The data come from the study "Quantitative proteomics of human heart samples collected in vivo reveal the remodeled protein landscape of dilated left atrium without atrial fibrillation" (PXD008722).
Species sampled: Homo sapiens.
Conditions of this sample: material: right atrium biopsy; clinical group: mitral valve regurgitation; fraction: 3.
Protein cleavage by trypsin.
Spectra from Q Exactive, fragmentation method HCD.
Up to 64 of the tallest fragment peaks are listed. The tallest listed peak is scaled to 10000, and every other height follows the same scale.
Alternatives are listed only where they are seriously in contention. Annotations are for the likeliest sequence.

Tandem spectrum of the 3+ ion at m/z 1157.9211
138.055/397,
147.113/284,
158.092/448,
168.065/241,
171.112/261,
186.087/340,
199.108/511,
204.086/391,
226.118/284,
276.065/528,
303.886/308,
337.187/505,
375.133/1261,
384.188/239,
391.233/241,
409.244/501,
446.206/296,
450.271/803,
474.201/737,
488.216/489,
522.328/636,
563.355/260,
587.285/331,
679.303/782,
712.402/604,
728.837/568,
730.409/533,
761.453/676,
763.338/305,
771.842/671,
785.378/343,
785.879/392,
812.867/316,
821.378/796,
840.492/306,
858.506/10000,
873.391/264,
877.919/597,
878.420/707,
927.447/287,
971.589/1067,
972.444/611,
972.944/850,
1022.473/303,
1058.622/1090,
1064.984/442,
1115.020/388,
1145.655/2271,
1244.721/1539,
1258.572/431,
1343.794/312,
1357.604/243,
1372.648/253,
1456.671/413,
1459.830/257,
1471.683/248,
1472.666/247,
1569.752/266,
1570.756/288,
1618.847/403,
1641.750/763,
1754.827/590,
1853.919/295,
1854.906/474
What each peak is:
147.113 → y1
158.092 → a2
171.112 → internal AV
186.087 → b2
199.108 → internal PT
226.118 → internal PQ
276.065 → internal C(+57.02)D
337.187 → y2
375.133 → internal VC(+57.02)D
384.188 → b4
409.244 → internal LPPT
450.271 → y3
474.201 → internal VC(+57.02)DV
488.216 → internal IVC(+57.02)D
522.328 → internal PPTII
563.355 → y4
712.402 → internal PPTIIW(+3.99)
761.453 → y6
763.338 → b14-17^2
771.842 → b14^2
812.867 → b15-17^2
821.378 → b15^2
840.492 → y7-18
858.506 → y7
877.919 → b16^2
878.420 → b16^2+i
927.447 → b17^2
971.589 → y8
1058.622 → y9
1064.984 → b19^2
1145.655 → y10
1244.721 → y11
1343.794 → y12
1618.847 → y14
1641.750 → b15
1754.827 → b16
Shortlist:
  NAPTPQEFREGEDAVIVC(+57.02)DVVSSLPPTIIW(+3.99)K - strong
Modified residues: carbamidomethylation on C18 and oxidation to kynurenine on W30 | Chemical formula: C154H243N39O50S | Calculated mass: 3470.7392 Da | Mass error: +0.7 ppm | Explained intensity: 75% | Bonds covered: 17 of 30 | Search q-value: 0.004 | Source protein: Neural cell adhesion molecule 1 (NCAM1, P13591) | Location: 122-152 | Organism: Homo sapiens